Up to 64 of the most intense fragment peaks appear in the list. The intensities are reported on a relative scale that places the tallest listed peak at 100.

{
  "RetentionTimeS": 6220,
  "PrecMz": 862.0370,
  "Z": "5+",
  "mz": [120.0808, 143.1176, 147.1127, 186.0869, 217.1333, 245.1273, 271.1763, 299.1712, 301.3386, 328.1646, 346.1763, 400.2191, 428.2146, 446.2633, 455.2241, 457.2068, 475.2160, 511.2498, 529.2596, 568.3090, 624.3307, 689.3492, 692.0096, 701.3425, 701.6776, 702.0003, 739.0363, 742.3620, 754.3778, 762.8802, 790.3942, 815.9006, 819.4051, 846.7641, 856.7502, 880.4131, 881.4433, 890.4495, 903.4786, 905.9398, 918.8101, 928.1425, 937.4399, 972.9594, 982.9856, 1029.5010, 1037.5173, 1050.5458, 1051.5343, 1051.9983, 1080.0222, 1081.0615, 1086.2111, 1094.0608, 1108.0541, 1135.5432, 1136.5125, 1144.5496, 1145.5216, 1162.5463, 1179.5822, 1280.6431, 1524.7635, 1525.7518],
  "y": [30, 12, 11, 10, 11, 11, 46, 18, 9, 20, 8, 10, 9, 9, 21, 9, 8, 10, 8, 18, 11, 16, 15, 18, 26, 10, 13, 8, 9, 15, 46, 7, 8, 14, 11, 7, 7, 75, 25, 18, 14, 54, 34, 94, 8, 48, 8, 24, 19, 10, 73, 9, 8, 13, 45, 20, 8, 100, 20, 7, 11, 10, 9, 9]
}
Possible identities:
#1 AAGRFQGTQPEPRDGIEPGHIPGSVNIPFTEFLTNEGLEK: 90%
Mods: none
Molecular formula: C191H293N53O61
Theoretical neutral mass: 4305.1454 Da
Bonds covered: 15 of 39
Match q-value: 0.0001
From protein: 3-mercaptopyruvate sulfurtransferase (Mpst, Q99J99)
Protein positions: 185-224
Observed mass: 4305.149 Da
Order taken from the database: A1-E17, P18-G19, P22-S24, V25-N26, P28-F29, N35-E36, G37-E39
Marked peaks: 120.0808 = immonium F, 147.1127 = y1, 328.1646 = int. PFT-H2O, 346.1763 = int. PFT, 446.2633 = y4, 455.2241 = int. PGSVN, 475.2160 = int. PFTE, 568.3090 = int. PGSVNI, 689.3492 = y6, 701.3425 = b20^3, 701.6776 = b20^3 M+1, 739.0363 = b21^3, 754.3778 = y13-NH3^2, 762.8802 = y13^2, 790.3942 = y7, 819.4051 = b24^3, 890.4495 = b26^3, 903.4786 = y8, 905.9398 = b17^2, 928.1425 = b27^3, 982.9856 = b19^2, 1037.5173 = y19-H2O^2, 1050.5458 = y9, 1086.2111 = b31^3, 1094.0608 = y20-H2O^2, 1108.0541 = b21^2, 1162.5463 = y10-NH3, 1179.5822 = y10, 1280.6431 = y11, 1524.7635 = y13

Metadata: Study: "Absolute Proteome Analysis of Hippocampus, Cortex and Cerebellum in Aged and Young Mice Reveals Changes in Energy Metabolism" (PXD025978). The biological material was derived from Mus musculus. Experimental condition: strain: C57BL/10J; extract: SDS lysate, MED FASP LysC and trypsin digest. The sample was digested using trypsin. Fragmentation: HCD; instrument: Q Exactive HF.